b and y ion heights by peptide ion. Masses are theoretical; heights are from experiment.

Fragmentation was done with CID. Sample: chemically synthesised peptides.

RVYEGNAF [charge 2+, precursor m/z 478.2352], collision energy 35
(166.086 35) "y(1)+",
(237.123 10) "y(2)+",
(256.177 3) "b(2)+",
(303.156 6) "b(5)++",
(360.177 5) "b(6)++",
(395.696 45) "b(7)++",
(408.188 4) "y(4)+",
(419.240 8) "b(3)+",
(537.230 8) "y(5)+",
(548.283 13) "b(4)+",
(605.304 2) "b(5)+",
(700.294 2) "y(6)+",
(719.347 24) "b(6)+",
(790.384 100) "b(7)+"

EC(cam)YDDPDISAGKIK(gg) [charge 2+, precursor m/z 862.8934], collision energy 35
(261.156 8) "y(1)+",
(290.081 3) "b(2)+",
(374.240 15) "y(2)+",
(415.758 2) "y(7)++",
(453.144 1) "b(3)+",
(473.272 1) "y(8)++",
(502.335 8) "y(3)+",
(521.798 12) "y(9)++",
(559.356 29) "y(4)+",
(568.171 3) "b(4)+",
(579.312 5) "y(10)++",
(630.393 27) "y(5)+",
(636.825 5) "y(11)++",
(676.277 1) "b(12)++",
(683.198 19) "b(5)+",
(717.425 92) "y(6)+",
(718.357 32) "y(12)++",
(780.250 3) "b(6)+",
(798.372 20) "y(13)++",
(830.509 33) "y(7)+",
(895.277 6) "b(7)+",
(945.536 3) "y(8)+",
(1008.362 29) "b(8)+",
(1042.589 100) "y(9)+",
(1095.394 7) "b(9)+",
(1157.616 18) "y(10)+",
(1166.431 7) "b(10)+",
(1223.452 2) "b(11)+",
(1272.643 8) "y(11)+",
(1351.547 4) "b(12)+",
(1435.706 6) "y(12)+",
(1464.631 14) "b(13)+"

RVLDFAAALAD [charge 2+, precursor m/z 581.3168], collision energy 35
(205.082 3) "y(2)+",
(318.166 3) "y(3)+",
(389.203 2) "y(4)+",
(422.737 13) "b(8)++",
(460.240 1) "y(5)+",
(479.279 58) "b(9)++",
(514.798 100) "b(10)++",
(702.393 2) "b(6)+",
(773.430 5) "b(7)+",
(844.468 19) "b(8)+",
(957.552 13) "b(9)+"

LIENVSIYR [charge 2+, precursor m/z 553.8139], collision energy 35
(175.119 2) "y(1)+",
(227.175 27) "b(2)+",
(338.182 23) "y(2)+",
(356.218 7) "b(3)+",
(440.730 8) "y(7)++",
(451.266 13) "y(3)+",
(470.261 7) "b(4)+",
(497.272 17) "y(8)++",
(538.298 84) "y(4)+",
(569.329 25) "b(5)+",
(637.367 12) "y(5)+",
(656.361 4) "b(6)+",
(751.410 31) "y(6)+",
(769.445 4) "b(7)+",
(880.452 100) "y(7)+",
(932.509 1) "b(8)+",
(993.536 2) "y(8)+"

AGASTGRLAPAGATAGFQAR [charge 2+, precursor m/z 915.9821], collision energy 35
(374.215 2) "y(3)+",
(505.773 2) "b(12)++",
(521.283 2) "y(4)+",
(541.291 2) "b(13)++",
(559.291 2) "y(12)++",
(578.305 7) "y(5)+",
(591.815 2) "b(14)++",
(601.305 19) "b(7)+",
(615.833 2) "y(13)++",
(627.333 2) "b(15)++",
(649.342 6) "y(6)+",
(655.844 5) "b(16)++",
(693.884 4) "y(14)++",
(714.389 9) "b(8)+",
(722.394 8) "y(15)++",
(750.389 11) "y(7)+",
(772.918 7) "y(16)++",
(785.426 35) "b(9)+",
(793.408 1) "b(18)++",
(816.434 5) "y(17)++",
(821.426 4) "y(8)+",
(828.926 2) "b(19)++",
(851.953 8) "y(18)++",
(878.448 13) "y(9)+",
(880.464 2) "y(19)++",
(882.479 3) "b(10)+",
(949.485 5) "y(10)+",
(953.516 6) "b(11)+",
(1010.538 5) "b(12)+",
(1046.538 100) "y(11)+",
(1081.575 11) "b(13)+",
(1117.575 40) "y(12)+",
(1182.623 7) "b(14)+",
(1230.659 36) "y(13)+",
(1253.660 10) "b(15)+",
(1310.681 9) "b(16)+",
(1457.750 9) "b(17)+",
(1585.808 4) "b(18)+",
(1656.845 12) "b(19)+"

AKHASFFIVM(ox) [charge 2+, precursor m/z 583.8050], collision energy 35
(166.053 6) "y(1)+",
(200.139 4) "b(2)+",
(265.122 39) "y(2)+",
(337.198 3) "b(3)+",
(378.206 9) "y(3)+",
(395.206 1) "b(7)++",
(408.235 15) "b(4)+",
(451.748 17) "b(8)++",
(484.239 4) "y(8)++",
(495.267 11) "b(5)+",
(501.282 45) "b(9)++",
(525.274 32) "y(4)+",
(548.286 4) "y(9)++",
(642.336 29) "b(6)+",
(672.343 10) "y(5)+",
(759.375 17) "y(6)+",
(789.404 26) "b(7)+",
(830.412 4) "y(7)+",
(902.488 84) "b(8)+",
(967.471 17) "y(8)+",
(1001.557 100) "b(9)+"

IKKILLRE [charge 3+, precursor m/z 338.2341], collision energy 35
(148.060 9) "y(1)+",
(185.644 1) "b(3)++",
(209.126 4) "y(3)++",
(242.186 16) "b(2)+",
(265.668 22) "y(4)++",
(298.728 13) "b(5)++",
(304.162 28) "y(2)+",
(322.211 5) "y(5)++",
(355.270 4) "b(6)++",
(370.281 6) "b(3)+",
(386.258 32) "y(6)++",
(417.246 80) "y(3)+",
(433.321 17) "b(7)++",
(450.305 100) "y(7)++",
(483.365 14) "b(4)+",
(530.330 33) "y(4)+",
(596.449 2) "b(5)+",
(643.414 5) "y(5)+",
(771.509 2) "y(6)+"